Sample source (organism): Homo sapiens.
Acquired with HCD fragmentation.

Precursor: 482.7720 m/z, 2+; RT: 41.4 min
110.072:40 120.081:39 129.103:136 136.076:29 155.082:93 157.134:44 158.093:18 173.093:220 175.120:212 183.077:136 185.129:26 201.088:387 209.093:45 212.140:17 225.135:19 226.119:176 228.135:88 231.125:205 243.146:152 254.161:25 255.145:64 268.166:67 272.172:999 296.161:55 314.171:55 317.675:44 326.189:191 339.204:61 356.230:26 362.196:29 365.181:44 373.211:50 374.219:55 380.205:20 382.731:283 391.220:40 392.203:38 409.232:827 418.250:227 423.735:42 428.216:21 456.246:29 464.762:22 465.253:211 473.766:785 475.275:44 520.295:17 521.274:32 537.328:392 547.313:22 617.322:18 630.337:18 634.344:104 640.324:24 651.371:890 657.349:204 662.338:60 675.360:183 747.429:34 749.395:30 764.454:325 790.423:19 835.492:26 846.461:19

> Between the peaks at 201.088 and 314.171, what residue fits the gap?
A difference of 113.083 is observed; it matches leucine or isoleucine (L/I), residue mass 113.084.

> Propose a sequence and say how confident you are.
EAINKHPR - 99%

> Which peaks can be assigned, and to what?
175.120 -> y1, 272.172 -> y2, 409.232 -> y3, 537.328 -> y4, 651.371 -> y5, 326.189 -> y5++, 764.454 -> y6, 382.731 -> y6++, 835.492 -> y7, 418.250 -> y7++, 201.088 -> b2, 314.171 -> b3, 428.216 -> b4, 790.423 -> b7, 158.093 -> y1-NH3, 254.161 -> y2-H2O, 255.145 -> y2-NH3, 391.220 -> y3-H2O, 392.203 -> y3-NH3, 520.295 -> y4-NH3, 634.344 -> y5-NH3, 317.675 -> y5-NH3++, 747.429 -> y6-NH3, 374.219 -> y6-NH3++, 183.077 -> b2-H2O, 296.161 -> b3-H2O, 675.360 -> b6-H2O, 173.093 -> a2, 473.766 -> precursor-H2O++, 157.134 -> internal-AI-CO, 185.129 -> internal-AI, 228.135 -> internal-IN, 243.146 -> internal-NK, 356.230 -> internal-INK, 380.205 -> internal-NKH, 110.072 -> H immonium

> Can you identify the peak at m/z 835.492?
The peak at m/z 835.492 is y7: the last 7 residues (AINKHPR), charge 1+.

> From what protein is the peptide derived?
Glutamate--cysteine ligase catalytic subunit (GCLC, P48506), residues 178 to 185.